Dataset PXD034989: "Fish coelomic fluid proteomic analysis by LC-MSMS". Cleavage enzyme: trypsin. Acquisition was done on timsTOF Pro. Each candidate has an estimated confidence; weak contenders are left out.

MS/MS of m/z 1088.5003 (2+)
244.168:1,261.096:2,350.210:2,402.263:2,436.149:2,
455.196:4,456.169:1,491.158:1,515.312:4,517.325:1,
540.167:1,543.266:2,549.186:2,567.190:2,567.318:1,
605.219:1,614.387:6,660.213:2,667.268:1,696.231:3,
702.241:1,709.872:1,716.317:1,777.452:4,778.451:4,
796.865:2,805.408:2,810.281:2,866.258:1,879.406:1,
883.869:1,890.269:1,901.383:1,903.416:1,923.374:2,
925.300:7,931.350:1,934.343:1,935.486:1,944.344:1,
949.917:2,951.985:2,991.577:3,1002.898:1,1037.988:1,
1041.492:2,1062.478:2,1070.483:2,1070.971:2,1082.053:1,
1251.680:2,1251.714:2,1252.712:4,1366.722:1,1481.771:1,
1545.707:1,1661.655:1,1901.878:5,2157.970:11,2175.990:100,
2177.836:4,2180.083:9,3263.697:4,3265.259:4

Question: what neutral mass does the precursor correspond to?
2174.986 Da, obtained as 2 × (m/z − 1.00728).

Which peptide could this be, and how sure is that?
* SSTC(cam)MENDPYTLYVALSPK (secure)

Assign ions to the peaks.
244.168 y2
436.149 b4
515.312 y5
549.186 b5-H2O
567.190 b5
614.387 y6
696.231 b6
777.452 y7
805.408 y14++
810.281 b7
925.300 b8
991.577 y9
1251.714 y11
1366.722 y12
1661.655 b14
2175.990 parent

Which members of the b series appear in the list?
b4, b5, b6, b7, b8 and b14.

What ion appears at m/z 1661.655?
m/z 1661.655 is labelled b14, which refers to the first 14 residues (SSTCMENDPYTLYV), charge 1+.